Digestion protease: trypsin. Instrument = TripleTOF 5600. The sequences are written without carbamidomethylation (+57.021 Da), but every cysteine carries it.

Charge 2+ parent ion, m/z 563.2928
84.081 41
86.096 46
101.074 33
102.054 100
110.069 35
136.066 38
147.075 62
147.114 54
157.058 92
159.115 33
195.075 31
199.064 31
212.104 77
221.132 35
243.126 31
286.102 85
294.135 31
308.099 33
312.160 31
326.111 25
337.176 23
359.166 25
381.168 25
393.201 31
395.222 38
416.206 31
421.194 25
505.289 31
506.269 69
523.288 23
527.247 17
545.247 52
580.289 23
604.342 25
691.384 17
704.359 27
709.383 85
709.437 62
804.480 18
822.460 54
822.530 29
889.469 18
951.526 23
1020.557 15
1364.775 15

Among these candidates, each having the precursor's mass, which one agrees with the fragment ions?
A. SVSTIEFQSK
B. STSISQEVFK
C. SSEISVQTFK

C fits best. Ion types: b and y; matched: 1 for A, 1 for B and 6 for C.

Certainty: 99%
Peaks accounted for: {"imm(K-NH3)": 84.081, "imm(L/I)": 86.096, "imm(E)": 102.054, "a2": 147.075, "y1": 147.114, "b2-H2O": 157.058, "b3-H2O": 286.102, "y3": 395.222, "y4-NH3": 506.269, "y4": 523.288, "y5-H2O": 604.342, "y6-H2O": 691.384, "y6": 709.383, "y7": 822.460, "y8": 951.526}